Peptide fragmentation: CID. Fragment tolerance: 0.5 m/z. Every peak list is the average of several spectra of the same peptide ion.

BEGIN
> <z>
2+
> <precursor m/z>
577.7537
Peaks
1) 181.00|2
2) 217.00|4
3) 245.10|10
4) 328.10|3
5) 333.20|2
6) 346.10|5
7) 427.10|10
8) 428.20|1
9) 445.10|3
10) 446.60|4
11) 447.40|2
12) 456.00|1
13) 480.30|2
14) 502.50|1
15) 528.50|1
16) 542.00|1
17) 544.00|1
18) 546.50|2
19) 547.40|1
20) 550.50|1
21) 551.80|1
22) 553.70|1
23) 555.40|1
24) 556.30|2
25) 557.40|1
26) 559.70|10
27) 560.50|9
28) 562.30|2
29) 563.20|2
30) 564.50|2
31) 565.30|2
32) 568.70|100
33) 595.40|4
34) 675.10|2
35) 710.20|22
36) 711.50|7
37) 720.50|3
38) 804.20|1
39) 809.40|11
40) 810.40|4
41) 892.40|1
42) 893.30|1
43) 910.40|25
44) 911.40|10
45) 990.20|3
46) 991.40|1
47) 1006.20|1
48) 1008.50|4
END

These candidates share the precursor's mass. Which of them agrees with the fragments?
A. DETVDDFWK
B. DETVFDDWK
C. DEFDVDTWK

Final answer: A, DETVDDFWK. b and y ions matched to peaks: 13 for A, 10 for B and 5 for C.

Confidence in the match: confident, 99%
Labelled peaks: {"217.00": "a2", "245.10": "b2", "328.10": "b3-H2O", "346.10": "b3", "427.10": "b4-H2O", "428.20": "b4-H2O isotope", "445.10": "b4", "480.30": "y3", "568.70": "precursor-H2O++", "595.40": "y4", "710.20": "y5", "809.40": "y6", "810.40": "y6 isotope", "910.40": "y7", "911.40": "y7 isotope", "990.20": "b8-H2O", "1008.50": "b8"}